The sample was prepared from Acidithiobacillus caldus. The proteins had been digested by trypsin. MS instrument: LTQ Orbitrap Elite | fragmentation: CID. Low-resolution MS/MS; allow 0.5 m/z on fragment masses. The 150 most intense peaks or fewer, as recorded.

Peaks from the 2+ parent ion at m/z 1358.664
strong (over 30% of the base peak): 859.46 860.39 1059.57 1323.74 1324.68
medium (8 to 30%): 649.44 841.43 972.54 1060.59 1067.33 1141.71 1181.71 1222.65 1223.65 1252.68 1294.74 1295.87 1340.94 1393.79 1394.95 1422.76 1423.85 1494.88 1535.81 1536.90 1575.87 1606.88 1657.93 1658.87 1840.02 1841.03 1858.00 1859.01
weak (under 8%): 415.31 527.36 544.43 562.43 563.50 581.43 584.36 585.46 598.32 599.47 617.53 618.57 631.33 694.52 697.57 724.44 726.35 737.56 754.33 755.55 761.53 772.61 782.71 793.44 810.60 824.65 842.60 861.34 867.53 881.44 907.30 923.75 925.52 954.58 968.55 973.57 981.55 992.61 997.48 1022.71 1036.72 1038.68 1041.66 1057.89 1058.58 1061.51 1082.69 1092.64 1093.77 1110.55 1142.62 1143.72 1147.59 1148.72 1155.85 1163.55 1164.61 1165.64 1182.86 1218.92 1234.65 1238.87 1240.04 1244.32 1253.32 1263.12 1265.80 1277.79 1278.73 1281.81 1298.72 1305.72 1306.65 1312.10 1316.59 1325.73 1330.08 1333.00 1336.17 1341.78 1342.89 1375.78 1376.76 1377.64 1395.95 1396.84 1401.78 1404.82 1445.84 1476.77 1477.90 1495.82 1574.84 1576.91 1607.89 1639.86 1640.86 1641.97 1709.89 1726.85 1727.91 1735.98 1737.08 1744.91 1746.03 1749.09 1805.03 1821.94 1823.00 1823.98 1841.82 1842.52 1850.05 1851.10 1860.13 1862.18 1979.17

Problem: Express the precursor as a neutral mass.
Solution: Using (m/z − 1.00728) × 2, the mass is 2715.313 Da.

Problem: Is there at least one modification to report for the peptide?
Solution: No modifications to list.

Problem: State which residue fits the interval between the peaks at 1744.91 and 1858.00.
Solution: They sit 113.09 apart, and that matches leucine or isoleucine (L/I) (residue mass 113.08).

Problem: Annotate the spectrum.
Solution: 562.43 y5, 649.44 y6 +S, 859.46 y8 +PL, 972.54 y9 +I, 1059.57 y10 +S, 1222.65 y11 +Y, 1323.74 y12 +T, 1422.76 y13 +V, 1535.81 y14 +L, 1606.88 y15 +A, 1735.98 y16 +E, 1850.05 y17 +N, 925.52 y17^2+, 1067.33 y20^2+ +PGE, 1252.68 y23^2+ +QQD, 584.36 b5, 867.53 b8 +PGE, 981.55 b9 +N, 1110.55 b10 +E, 1181.71 b11 +A, 1294.74 b12 +L, 1393.79 b13 +V, 1494.88 b14 +T, 1657.93 b15 +Y, 1744.91 b16 +S, 1858.00 b17 +I, 631.33 y6-H2O, 841.43 y8-H2O, 954.58 y9-H2O, 1041.66 y10-H2O, 1305.72 y12-H2O, 1404.82 y13-H2O, 1163.55 b11-H2O, 1164.61 b11-NH3, 1375.78 b13-H2O, 1376.76 b13-NH3, 1476.77 b14-H2O, 1639.86 b15-H2O, 1726.85 b16-H2O, 1727.91 b16-NH3, 1840.02 b17-H2O, 563.50 y5 isotope, 585.46 b5 isotope, 842.60 y8-H2O isotope, 860.39 y8 isotope, 973.57 y9 isotope, 1060.59 y10 isotope, 1165.64 b11-NH3 isotope, 1182.86 b11 isotope, 1223.65 y11 isotope, 1295.87 b12 isotope, 1306.65 y12-H2O isotope, 1324.68 y12 isotope, 1377.64 b13-NH3 isotope, 1394.95 b13 isotope, 1423.85 y13 isotope, 1495.82 b14 isotope, 1536.90 y14 isotope, 1607.89 y15 isotope, 1658.87 b15 isotope, 1737.08 y16 isotope, 1746.03 b16 isotope, 1841.03 b17-H2O isotope, 1851.10 y17 isotope, 1859.01 b17 isotope

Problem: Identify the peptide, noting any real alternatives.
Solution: IVQQDPGENEALVTYSIPLSFGDHS - high

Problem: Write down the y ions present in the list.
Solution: y5, y6, y8, y9, y10, y11, y12, y13, y14, y15, y16, y17, y20 and y23.

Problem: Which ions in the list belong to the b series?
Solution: b5, b8, b9, b10, b11, b12, b13, b14, b15, b16 and b17.